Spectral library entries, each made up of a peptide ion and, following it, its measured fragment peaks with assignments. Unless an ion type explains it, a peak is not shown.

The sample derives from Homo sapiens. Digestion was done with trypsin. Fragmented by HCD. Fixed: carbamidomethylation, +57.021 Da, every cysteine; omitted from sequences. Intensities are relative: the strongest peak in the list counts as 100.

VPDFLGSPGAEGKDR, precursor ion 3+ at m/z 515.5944
415.212: 100% = y8²⁺
120.081: 67% = imm. F
482.907: 59% = y14³⁺ M+1
829.416: 58% = y8
482.572: 54% = y14³⁺
973.467: 45% = y10
487.238: 44% = y10²⁺
475.264: 40% = y4
543.781: 36% = y11²⁺
360.156: 35% = PDF internal
675.333: 35% = y13²⁺ M+1
617.311: 34% = y12²⁺
175.119: 33% = y1
732.361: 33% = y7
674.828: 30% = y13²⁺
723.355: 21% = y14²⁺
604.304: 21% = y5
406.206: 16% = y8-H2O²⁺
458.731: 15% = y9²⁺
293.651: 12% = y5-H2O²⁺
169.134: 12% = a2
916.443: 11% = y9
197.128: 11% = b2
473.237: 11% = PDFL internal
Certainty: 99%